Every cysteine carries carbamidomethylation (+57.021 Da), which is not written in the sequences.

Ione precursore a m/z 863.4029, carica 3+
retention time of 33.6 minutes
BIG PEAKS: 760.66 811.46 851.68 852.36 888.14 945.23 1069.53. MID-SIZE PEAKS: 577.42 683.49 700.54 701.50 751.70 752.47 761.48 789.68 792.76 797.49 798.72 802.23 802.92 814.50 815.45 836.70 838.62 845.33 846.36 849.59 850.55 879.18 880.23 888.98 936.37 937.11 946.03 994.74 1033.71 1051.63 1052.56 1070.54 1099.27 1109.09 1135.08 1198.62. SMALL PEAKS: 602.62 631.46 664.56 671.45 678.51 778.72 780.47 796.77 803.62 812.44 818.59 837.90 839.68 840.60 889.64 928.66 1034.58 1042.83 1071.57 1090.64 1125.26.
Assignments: y(5) (577.42); y(6) (678.51); y(8) (849.59); y(9) (936.37); y(18)++ (760.66); y(21)++ (888.14); y(22)++ (945.23); y(23)++ (994.74); b(7) (700.54); b(8) (814.50); b(11) (1069.53); y(21)-H2O++ (879.18); b(8)-NH3 (797.49); y(16)++ or b(7)-NH3 (683.49); y(24)++ or b(11)-H2O (1051.63); b(7) iso1 (701.50); b(8) iso1 (815.45); y(8) iso1 (850.55); b(11) iso1 (1070.54)
What it could be: {"STGQLNVNPGTPGSGGGGGGSGNTTTAER": 0.90}
Modified residues: none; Monoisotopic mass: 2587.1859 Da; Intensity explained: 53%; From protein: Protein furry homolog (Fry, E9Q8I9); Organism: Mus musculus

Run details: Organism: Mus musculus. Sample conditions: run type: fraction series; material: brain; extract: whole proteome, in-gel tryptic digest; fraction: 2. For digestion, trypsin was used. The instrument in this experiment was LTQ Orbitrap; ions were fragmented by CID. MS2 resolution: low (0.5 m/z tolerance).